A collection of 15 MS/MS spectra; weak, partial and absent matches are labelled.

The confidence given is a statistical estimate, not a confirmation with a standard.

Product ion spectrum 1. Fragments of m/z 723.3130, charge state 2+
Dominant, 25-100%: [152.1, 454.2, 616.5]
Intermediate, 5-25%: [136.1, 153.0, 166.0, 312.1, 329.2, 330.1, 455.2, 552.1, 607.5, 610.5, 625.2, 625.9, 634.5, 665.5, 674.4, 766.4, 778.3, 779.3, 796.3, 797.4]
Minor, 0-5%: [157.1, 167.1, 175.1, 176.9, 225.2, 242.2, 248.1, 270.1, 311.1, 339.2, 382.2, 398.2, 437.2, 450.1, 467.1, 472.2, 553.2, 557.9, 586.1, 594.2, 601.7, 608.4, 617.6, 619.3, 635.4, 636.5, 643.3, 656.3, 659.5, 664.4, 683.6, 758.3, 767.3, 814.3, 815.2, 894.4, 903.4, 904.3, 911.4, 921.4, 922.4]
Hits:
1) RIS(+79.97)DPLTSS(+79.97)PGR 0.80
2) RIS(+79.97)DPLTS(+79.97)SPGR 0.10
3) RIS(+79.97)DPLT(+79.97)SSPGR 0.05
The doubt is over which residue is modified.
Precursor neutral mass: 1444.611 Da
Marked peaks (best match):
175.1	y1
242.2	a2
270.1	b2
311.1	y3-H2O
312.1	y3-NH3
329.2	y3
339.2	b3-H3PO4
398.2	y4-H3PO4
437.2	b3
454.2	b4-H3PO4
455.2	b4-H3PO4 isotope
552.1	b4
553.2	b4 isotope
664.4	b6-H3PO4
796.3	y8-H3PO4
911.4	y9-H3PO4

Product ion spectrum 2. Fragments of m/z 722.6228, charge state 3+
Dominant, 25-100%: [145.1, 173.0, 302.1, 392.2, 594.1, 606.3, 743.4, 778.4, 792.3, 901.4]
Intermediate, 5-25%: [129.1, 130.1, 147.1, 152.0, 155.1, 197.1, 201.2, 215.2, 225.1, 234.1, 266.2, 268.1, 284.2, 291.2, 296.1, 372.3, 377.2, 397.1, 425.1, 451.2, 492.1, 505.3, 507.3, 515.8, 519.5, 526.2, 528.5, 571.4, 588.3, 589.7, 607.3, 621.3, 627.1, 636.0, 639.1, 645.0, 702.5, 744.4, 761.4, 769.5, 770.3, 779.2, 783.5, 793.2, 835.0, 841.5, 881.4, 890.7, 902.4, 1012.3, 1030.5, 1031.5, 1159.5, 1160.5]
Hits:
1) TAELS(+79.97)T(+79.97)DEEEGTHTLTGSK 0.98
Molecular formula: C81H134N22O43P2; Bond coverage: 14 of 18; Precursor neutral mass: 2164.847 Da
Marked peaks:
145.1	a2
147.1	y1
173.0	b2
234.1	y2
291.2	y3
302.1	b3
372.3	y7^2
392.2	y4
451.2	y9^2
505.3	y5
515.8	y10^2
588.3	y6-H2O
606.3	y6
607.3	y6 isotope
645.0	y12^2
702.5	y13^2
743.4	y7
744.4	y7 isotope
901.4	y9
902.4	y9 isotope
1030.5	y10
1031.5	y10 isotope
1159.5	y11
1160.5	y11 isotope

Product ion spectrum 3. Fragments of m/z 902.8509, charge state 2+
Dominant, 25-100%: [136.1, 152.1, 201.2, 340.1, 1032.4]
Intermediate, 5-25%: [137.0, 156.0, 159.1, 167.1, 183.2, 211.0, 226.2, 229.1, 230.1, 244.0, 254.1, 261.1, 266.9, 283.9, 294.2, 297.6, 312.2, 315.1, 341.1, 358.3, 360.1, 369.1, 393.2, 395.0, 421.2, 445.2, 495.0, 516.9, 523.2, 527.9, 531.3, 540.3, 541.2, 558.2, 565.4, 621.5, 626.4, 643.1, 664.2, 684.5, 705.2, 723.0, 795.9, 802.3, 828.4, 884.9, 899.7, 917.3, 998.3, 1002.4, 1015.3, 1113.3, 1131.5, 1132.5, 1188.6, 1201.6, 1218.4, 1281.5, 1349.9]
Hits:
1) EVEMSVDDEDINSS(+79.97)R 0.75
2) EVEMSVDDEDINS(+79.97)SR 0.25
The doubt is over which residue is modified.
Precursor neutral mass: 1803.687 Da
Marked peaks (best match):
201.2	a2
211.0	b2-H2O
229.1	b2
244.0	y2-H3PO4
340.1	b3-H2O
358.3	b3
445.2	y4-H3PO4
516.9	y9-H3PO4^2
558.2	b5-H2O or y5-H3PO4
802.3	y7-H3PO4
917.3	y8-H3PO4
1015.3	y8
1032.4	y9-H3PO4
1131.5	y10-H3PO4 or b10-H2O
1218.4	y11-H3PO4

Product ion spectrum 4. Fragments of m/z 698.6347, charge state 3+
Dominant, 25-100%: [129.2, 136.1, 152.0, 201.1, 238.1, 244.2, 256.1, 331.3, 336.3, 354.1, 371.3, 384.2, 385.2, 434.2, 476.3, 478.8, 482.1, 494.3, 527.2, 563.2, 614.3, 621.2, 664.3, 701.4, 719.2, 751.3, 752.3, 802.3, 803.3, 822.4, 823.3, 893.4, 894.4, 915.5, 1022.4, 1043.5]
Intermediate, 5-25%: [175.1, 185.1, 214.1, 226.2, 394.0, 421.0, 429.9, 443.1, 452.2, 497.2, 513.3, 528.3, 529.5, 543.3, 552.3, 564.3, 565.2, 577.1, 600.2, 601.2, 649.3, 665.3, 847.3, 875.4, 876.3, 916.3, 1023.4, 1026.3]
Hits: no reliable match
Precursor neutral mass: 2092.882 Da

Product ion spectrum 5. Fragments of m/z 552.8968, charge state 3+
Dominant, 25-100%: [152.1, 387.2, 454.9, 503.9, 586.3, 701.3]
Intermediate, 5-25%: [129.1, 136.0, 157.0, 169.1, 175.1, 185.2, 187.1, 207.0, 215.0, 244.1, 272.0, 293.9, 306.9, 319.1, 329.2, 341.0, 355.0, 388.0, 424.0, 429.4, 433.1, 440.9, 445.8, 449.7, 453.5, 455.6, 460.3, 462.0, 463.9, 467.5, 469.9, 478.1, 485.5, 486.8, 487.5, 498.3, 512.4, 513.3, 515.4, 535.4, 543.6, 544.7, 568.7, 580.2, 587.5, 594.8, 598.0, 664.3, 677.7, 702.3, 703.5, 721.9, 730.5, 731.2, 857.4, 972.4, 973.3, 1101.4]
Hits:
1) VDS(+79.97)SSEDGVDAKPDR 0.55
2) VDSS(+79.97)SEDGVDAKPDR 0.40
The doubt is over which residue is modified.
Precursor neutral mass: 1655.669 Da
Marked peaks (best match):
175.1	y1
187.1	a2
215.0	b2
272.0	y2-H2O
293.9	y5^2
387.2	y3
388.0	y3 isotope
429.4	y8^2 or b8^2
469.9	b9-H2O^2
486.8	y9^2
498.3	y4-NH3
515.4	y4
586.3	y5
587.5	y5 isotope
594.8	y11^2
701.3	y6
702.3	y6 isotope
721.9	y13^2
730.5	y14-H3PO4^2
857.4	y8
972.4	y9
1101.4	y10

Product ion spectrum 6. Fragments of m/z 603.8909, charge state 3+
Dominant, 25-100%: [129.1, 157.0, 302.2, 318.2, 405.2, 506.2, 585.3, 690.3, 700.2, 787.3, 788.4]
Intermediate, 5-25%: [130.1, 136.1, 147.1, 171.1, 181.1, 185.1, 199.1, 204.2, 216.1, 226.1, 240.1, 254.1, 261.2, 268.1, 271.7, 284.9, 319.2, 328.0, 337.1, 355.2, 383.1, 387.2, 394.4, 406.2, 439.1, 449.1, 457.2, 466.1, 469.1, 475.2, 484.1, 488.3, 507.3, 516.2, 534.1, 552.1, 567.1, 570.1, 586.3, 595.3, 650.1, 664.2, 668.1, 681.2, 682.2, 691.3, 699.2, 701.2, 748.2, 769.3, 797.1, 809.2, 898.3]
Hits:
1) SQS(+79.97)S(+79.97)DTEQPSPTSGGGK 0.90
Molecular formula: C64H106N20O37P2; Bond coverage: 11 of 16; Precursor neutral mass: 1808.651 Da
Marked peaks:
129.1	y1-H2O
147.1	y1
204.2	y2
216.1	b2
261.2	y3
302.2	y7^2
318.2	y4
355.2	a3
383.1	b3
387.2	y5-H2O
394.4	y9^2
405.2	y5
406.2	y5 isotope
488.3	y6-H2O
506.2	y6
507.3	y6 isotope
567.1	b5-H3PO4
585.3	y7-H2O
586.3	y7-H2O isotope
668.1	b6-H3PO4
690.3	y8
691.3	y8 isotope
787.3	y9
788.4	y9 isotope
797.1	b7-H3PO4

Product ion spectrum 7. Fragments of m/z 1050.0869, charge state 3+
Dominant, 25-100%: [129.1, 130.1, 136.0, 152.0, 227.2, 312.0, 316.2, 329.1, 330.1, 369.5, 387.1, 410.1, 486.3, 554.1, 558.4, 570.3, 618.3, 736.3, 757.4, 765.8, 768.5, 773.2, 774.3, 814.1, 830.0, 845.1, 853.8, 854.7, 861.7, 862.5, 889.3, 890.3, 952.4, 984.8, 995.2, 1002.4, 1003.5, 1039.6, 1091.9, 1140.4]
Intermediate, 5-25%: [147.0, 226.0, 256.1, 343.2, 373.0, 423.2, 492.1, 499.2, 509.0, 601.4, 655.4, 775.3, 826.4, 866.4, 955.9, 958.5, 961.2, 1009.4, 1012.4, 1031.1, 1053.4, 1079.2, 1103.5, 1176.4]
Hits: unidentified
Precursor neutral mass: 3147.239 Da

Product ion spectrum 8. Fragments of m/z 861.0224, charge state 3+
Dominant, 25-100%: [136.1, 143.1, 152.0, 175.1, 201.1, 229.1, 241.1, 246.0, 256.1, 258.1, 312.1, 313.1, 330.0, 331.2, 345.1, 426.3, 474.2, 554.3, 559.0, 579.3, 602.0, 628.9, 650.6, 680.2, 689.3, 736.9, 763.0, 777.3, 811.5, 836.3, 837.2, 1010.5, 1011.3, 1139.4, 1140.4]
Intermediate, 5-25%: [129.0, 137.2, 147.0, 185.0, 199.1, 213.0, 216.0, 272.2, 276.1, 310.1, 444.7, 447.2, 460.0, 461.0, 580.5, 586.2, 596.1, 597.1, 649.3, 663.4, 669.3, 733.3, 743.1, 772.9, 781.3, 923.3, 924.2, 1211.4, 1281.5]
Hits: no confident match
Precursor neutral mass: 2580.045 Da

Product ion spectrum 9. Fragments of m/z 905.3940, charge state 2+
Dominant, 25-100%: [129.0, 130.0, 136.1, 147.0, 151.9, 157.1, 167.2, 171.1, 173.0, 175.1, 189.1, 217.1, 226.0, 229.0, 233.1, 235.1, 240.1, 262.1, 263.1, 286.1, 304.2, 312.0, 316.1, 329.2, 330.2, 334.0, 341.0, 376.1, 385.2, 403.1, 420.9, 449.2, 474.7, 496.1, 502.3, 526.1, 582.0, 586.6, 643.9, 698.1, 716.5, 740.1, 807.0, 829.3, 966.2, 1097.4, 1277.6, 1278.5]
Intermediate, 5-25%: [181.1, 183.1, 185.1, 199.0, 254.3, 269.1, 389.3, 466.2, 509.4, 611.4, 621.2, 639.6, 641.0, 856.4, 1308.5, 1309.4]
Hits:
1) DFATPTLHTSDQS(+79.97)PGR 0.90
Molecular formula: C73H113N22O30P; Bond coverage: 6 of 15; Precursor neutral mass: 1808.773 Da
Marked peaks:
157.1	y1-H2O
175.1	y1
235.1	a2
263.1	b2
316.1	b3-H2O
329.2	y3
334.0	b3
496.1	y4
639.6	y12-H3PO4^2 or y11^2
829.3	y8-H3PO4
856.4	parent-H3PO4^2
966.2	y9-H3PO4 or b9-H2O
1277.6	y12-H3PO4
1278.5	y11

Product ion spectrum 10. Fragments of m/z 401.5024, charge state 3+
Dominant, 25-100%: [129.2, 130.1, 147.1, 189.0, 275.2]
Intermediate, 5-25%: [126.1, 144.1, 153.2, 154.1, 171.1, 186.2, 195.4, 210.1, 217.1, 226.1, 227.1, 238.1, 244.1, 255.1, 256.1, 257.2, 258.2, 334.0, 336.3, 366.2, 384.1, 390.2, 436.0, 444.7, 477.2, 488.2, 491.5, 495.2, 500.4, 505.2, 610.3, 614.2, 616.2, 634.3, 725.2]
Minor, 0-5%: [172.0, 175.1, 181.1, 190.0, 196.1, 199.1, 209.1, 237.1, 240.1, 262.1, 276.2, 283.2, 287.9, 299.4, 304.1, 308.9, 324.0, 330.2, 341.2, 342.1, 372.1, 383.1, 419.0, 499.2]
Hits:
1) SES(+79.97)GKEDDKK 0.95
Molecular formula: C44H76N13O24P; Bond coverage: 8 of 9; Precursor neutral mass: 1201.485 Da
Marked peaks:
129.2	y1-H2O
147.1	y1
189.0	a2
217.1	b2
255.1	y6^3
257.2	y2-H2O
275.2	y2
384.1	b3
390.2	y3
444.7	y8-H3PO4^2
505.2	y4
634.3	y5

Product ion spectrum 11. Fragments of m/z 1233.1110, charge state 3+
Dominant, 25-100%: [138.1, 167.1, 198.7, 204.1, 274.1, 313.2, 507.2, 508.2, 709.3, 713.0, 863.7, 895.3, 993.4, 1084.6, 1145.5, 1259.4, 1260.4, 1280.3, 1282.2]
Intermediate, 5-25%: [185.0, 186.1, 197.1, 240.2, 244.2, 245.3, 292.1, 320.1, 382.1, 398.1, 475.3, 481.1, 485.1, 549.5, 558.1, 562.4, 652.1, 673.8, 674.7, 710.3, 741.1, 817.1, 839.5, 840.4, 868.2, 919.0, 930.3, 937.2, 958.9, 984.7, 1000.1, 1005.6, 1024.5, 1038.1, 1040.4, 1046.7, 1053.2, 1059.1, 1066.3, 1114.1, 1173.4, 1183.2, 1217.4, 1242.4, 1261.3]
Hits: no peptide assigned
Precursor neutral mass: 3696.311 Da

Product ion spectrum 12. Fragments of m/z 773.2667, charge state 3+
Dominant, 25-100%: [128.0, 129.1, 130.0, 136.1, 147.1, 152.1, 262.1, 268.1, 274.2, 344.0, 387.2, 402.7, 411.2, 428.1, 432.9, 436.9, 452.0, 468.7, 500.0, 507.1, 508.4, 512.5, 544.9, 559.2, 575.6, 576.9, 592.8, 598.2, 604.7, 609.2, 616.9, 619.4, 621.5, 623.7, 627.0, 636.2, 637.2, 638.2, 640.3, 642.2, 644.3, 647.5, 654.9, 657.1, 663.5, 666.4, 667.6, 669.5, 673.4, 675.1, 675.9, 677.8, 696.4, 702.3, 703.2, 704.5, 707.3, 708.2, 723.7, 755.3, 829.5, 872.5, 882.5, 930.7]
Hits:
1) QRGS(+79.97)ET(+79.97)DT(+79.97)DSEVHESASDK 0.45
2) QRGS(+79.97)ET(+79.97)DTDS(+79.97)EVHESASDK 0.30
3) QRGS(+79.97)ETDT(+79.97)DS(+79.97)EVHESASDK 0.20
The doubt is over which residue is modified.
Precursor neutral mass: 2316.778 Da
Marked peaks (best match):
147.1	y1
262.1	y2
268.1	b2-NH3
507.1	y5
544.9	y10^2
636.2	y6
637.2	y6 isotope
723.7	b11^2
872.5	y8

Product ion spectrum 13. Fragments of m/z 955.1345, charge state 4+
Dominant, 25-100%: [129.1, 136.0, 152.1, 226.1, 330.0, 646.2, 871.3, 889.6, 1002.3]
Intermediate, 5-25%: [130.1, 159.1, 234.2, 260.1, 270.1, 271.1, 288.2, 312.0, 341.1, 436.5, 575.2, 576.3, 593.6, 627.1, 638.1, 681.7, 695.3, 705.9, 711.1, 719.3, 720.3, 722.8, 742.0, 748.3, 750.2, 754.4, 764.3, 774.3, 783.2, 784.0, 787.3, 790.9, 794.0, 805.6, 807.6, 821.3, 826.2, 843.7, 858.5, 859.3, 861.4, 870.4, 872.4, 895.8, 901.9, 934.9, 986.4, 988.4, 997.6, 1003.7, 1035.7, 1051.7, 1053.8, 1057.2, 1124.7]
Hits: none found
Precursor neutral mass: 3816.509 Da

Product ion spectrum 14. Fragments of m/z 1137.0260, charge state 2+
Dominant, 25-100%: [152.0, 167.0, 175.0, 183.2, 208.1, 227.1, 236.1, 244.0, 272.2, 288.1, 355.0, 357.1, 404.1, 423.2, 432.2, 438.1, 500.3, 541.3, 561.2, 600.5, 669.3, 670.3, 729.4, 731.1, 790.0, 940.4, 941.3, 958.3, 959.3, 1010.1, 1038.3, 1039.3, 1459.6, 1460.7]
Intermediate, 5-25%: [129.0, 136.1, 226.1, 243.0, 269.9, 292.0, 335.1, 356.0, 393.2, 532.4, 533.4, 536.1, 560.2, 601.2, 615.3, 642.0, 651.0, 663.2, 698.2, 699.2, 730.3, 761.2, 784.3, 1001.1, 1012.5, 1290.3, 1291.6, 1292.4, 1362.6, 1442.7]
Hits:
1) SS(+79.97)PPVEHPAGTSTTDNDVIIR 0.55
2) S(+79.97)SPPVEHPAGTSTTDNDVIIR 0.40
The doubt is over which residue is modified.
Precursor neutral mass: 2272.037 Da
Marked peaks (best match):
175.0	y1
288.1	y2
500.3	y4
615.3	y5
729.4	y6
730.3	y6 isotope
1001.1	b20-H3PO4^2 or y19-H2O^2
1010.1	y19^2
1291.6	y12
1292.4	y12 isotope
1362.6	y13
1442.7	y14-NH3
1459.6	y14
1460.7	y14 isotope

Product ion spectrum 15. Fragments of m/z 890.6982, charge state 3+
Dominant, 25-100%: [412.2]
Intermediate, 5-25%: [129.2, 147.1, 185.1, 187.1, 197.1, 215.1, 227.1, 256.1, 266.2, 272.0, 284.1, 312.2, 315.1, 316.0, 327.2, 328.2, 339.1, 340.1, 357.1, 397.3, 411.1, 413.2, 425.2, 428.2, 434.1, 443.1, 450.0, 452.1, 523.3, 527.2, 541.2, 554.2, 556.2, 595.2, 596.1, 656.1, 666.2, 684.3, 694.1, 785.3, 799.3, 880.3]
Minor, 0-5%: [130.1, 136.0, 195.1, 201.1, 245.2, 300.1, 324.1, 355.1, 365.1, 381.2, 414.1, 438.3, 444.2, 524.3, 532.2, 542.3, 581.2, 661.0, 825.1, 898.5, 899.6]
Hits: no peptide assigned
Precursor neutral mass: 2669.073 Da

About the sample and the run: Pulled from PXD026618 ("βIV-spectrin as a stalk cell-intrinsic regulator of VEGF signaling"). The sample was taken from Mus musculus. The study asks how the cytoskeletal protein betaIV-spectrin regulates sprouting angiogenesis and VEGF receptor 2 signaling. Proteomes and phosphoproteomes of control and betaIV-spectrin knockdown (shRNA) mouse embryonic endothelial cells were compared by label-free LC-MS/MS. Measured on Orbitrap Fusion Lumos. Low-resolution MS/MS; allow 0.5 m/z on fragment masses.